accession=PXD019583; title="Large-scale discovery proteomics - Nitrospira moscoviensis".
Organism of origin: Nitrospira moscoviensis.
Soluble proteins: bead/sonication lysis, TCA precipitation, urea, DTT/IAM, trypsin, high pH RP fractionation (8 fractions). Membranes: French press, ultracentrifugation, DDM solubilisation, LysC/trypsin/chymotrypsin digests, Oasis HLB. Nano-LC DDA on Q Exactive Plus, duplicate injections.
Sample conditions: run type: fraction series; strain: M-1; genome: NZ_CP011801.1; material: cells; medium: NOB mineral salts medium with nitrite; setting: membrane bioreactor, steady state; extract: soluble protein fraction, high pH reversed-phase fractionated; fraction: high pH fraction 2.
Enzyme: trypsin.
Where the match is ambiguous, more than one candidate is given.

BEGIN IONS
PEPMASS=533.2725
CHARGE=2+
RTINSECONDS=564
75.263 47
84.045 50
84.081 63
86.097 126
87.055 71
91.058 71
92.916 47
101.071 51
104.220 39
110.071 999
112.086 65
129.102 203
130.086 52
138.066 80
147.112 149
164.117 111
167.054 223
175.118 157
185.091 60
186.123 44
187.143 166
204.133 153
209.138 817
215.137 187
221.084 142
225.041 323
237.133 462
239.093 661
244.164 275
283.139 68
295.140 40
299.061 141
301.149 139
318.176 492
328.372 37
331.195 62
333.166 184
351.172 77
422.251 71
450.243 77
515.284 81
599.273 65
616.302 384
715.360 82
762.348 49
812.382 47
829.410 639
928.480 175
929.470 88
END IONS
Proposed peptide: HVNVPSQER (confidence 99%)
Modifications: none
Formula: C44H72N16O15
Calculated mass: 1064.5363 Da
Intensity explained: 51%
Cleavages seen: 5 of 8
Protein: HIRAN domain family (NITMOv2_1463, A0A0K2GAB7)
Species: Nitrospira moscoviensis
Observed mass: 1064.530 Da
Residues whose order the peaks leave open: P5-E8
Fragment assignments: y1 = 175.118, y5 = 616.302, y6 = 715.360, y7 = 829.410, y8 = 928.480, b2 = 237.133, b3 = 351.172, b4 = 450.243, y5-17 = 599.273, y7-17 = 812.382, b3-18 = 333.166, a2 = 209.138, a4 = 422.251, internal PS = 185.091, immonium E-18 = 84.045, immonium N = 87.055, immonium Q = 101.071, immonium H = 110.071, immonium R-17 = 112.086